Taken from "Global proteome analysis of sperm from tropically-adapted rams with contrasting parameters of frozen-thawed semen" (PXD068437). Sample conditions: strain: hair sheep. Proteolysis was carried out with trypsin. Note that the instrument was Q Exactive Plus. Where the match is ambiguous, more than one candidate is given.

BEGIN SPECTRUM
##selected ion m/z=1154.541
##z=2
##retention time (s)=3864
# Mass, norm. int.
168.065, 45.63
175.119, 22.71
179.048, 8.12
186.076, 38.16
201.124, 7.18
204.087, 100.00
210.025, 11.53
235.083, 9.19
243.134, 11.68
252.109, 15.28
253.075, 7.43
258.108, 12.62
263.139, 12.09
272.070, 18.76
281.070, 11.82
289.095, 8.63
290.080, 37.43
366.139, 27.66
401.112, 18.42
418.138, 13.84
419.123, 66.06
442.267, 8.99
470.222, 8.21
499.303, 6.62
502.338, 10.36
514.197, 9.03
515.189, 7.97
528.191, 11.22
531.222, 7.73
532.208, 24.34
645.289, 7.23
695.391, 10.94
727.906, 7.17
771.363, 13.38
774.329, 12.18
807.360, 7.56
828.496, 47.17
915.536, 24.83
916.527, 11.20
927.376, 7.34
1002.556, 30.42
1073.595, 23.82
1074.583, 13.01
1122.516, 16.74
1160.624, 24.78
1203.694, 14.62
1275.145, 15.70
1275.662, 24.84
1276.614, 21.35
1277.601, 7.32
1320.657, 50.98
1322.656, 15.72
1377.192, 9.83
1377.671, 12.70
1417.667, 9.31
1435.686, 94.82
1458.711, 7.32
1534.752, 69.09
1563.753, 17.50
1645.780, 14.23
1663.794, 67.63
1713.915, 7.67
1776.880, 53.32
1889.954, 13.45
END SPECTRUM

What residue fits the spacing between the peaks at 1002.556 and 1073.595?
Here the gap is 71.039, a match for alanine (A) with its residue mass of 71.037.

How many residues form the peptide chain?
Length: 20 residues.

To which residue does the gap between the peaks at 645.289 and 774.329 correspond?
They sit 129.040 apart, and that matches glutamate (E) (residue mass 129.043).

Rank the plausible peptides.
- C(cam)Q(deam)EILEVDC(cam)SASSPTQTLLR (0.98)

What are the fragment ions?
| m/z | ion |
|---|---|
| 175.119 | y(1) |
| 243.134 | int EI |
| 272.070 | b(2)-H2O |
| 290.080 | b(2) |
| 401.112 | b(3)-H2O |
| 419.123 | b(3) |
| 502.338 | y(4) |
| 514.197 | b(4)-H2O |
| 532.208 | b(4) |
| 645.289 | b(5) |
| 774.329 | b(6) |
| 828.496 | y(7) |
| 915.536 | y(8) |
| 1002.556 | y(9) |
| 1073.595 | y(10) |
| 1160.624 | y(11) |
| 1320.657 | y(12) |
| 1417.667 | y(13)-H2O |
| 1435.686 | y(13) |
| 1534.752 | y(14) |
| 1645.780 | y(15)-H2O |
| 1663.794 | y(15) |
| 1776.880 | y(16) |
| 1889.954 | y(17) |

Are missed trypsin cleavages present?
Missed sites: 0.

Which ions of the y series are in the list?
y1, y4, y7, y8, y9, y10, y11, y12, y13, y14, y15, y16 and y17.

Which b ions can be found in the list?
b2, b3, b4, b5 and b6.

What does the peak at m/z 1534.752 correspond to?
m/z 1534.752: y(14), the last 14 residues (VDCSASSPTQTLLR), charge 1+.